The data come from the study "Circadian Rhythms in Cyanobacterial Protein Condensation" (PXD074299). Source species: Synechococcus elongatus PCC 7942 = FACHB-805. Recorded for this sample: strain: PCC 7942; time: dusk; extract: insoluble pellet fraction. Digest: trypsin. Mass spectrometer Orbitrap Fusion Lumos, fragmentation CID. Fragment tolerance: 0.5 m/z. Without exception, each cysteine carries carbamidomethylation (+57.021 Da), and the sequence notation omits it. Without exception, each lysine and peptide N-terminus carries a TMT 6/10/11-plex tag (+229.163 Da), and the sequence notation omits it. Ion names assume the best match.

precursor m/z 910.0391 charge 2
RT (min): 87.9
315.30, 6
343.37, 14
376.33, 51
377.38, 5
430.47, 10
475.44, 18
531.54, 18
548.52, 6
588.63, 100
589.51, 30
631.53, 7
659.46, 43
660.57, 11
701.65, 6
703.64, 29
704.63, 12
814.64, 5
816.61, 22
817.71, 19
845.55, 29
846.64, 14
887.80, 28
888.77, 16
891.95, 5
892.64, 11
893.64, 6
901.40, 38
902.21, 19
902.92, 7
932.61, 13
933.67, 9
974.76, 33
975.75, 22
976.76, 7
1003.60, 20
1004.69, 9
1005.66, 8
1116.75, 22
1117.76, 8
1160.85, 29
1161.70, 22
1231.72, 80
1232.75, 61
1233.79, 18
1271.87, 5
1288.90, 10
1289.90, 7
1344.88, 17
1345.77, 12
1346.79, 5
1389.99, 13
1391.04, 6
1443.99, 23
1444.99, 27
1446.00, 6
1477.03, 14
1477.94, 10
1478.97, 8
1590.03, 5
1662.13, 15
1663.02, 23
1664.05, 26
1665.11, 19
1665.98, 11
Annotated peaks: y1 +K (376.33), y2 +V (475.44), y3 +L (588.63), y4 +D (703.64), y5 +L (816.61), y6 +A (887.80), y7 +S (974.76), y8 +W (1160.85), y9 +Q (1288.90), y10 +T (1389.99), y11 +S (1477.03), b1 +L (343.37), b2 +S (430.47), b3 +T (531.54), b4 +Q (659.46), b5 +W (845.55), b6 +S (932.61), b7 +A (1003.60), b8 +L (1116.75), b9 +D (1231.72), b10 +L (1344.88), b11 +V (1443.99), y9-17 (1271.87), a1 (315.30), a4 (631.53), p-18^2+ (901.40), y1 iso1 (377.38), y3 iso1 (589.51), b4 iso1 (660.57), y4 iso1 (704.63), b5 iso1 (846.64), y6 iso1 (888.77), b6 iso1 (933.67), y7 iso1 (975.75), b7 iso1 (1004.69), b8 iso1 (1117.76), y8 iso1 (1161.70), b9 iso1 (1232.75), y9 iso1 (1289.90), b10 iso1 (1345.77), y10 iso1 (1391.04), y11 iso1 (1477.94)
Ranked matches:
  LSTQWSALDLVK [99%]
Modifications: only the fixed ones; Monoisotopic mass: 1818.0657 Da; Precursor error: -1.1 ppm; Matched intensity: 78%; Taxon: Synechococcus elongatus; Residues whose order the peaks leave open: none